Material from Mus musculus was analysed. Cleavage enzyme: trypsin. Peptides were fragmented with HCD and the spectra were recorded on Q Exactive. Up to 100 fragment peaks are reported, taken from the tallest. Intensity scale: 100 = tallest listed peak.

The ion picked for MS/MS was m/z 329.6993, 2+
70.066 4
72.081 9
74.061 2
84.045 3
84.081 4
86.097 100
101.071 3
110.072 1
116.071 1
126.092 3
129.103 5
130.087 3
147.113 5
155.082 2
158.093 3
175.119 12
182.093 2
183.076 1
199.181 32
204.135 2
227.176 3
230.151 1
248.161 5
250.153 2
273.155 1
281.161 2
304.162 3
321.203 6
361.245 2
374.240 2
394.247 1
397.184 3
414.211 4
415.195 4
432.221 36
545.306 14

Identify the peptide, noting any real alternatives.
LGGGLGGK
Probability correct: 0.95

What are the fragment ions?
Imm-K-NH3	84.081
Imm-L/I	86.097
y1-H2O	129.103
y1-NH3	130.087
y1	147.113
y2	204.135
y7++	273.155
y4	374.240
y7	545.306

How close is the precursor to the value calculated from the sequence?
Referenced to the computed m/z of 329.6978, the error is +4.7 ppm.

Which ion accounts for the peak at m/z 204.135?
Peak m/z 204.135 -> y2: the last 2 residues (GK), charge 1+.

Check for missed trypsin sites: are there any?
No missed cleavages.

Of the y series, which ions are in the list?
y1, y2, y4 and y7.